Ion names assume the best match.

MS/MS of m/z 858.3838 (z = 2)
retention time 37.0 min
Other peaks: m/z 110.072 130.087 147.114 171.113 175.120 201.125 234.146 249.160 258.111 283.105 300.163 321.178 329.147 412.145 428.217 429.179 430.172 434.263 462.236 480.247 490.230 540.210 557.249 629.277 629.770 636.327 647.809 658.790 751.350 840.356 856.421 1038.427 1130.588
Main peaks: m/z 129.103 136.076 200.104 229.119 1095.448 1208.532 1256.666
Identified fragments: 129.103 y1-H2O | 130.087 y1-NH3 | 136.076 Imm-Y | 147.114 y1 | 171.113 b2 | 201.125 internal LS | 229.119 internal DL | 234.146 y2 | 321.178 y3 | 434.263 y4 | 490.230 b5-H2O | 636.327 y6 | 751.350 y7 | 1038.427 y10 | 1095.448 y11 | 1208.532 y12
Plausible peptides:
#1 LGSSYLGGDDDSDLSSK (confident, 99%)
Chemical formula: C70H110N18O32
Calculated mass: 1714.7534 Da
Error: -0.2 ppm
Share of listed intensity explained: 54%
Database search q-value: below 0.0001

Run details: Protein digestion was performed with trypsin. The peptide ions were fragmented by HCD.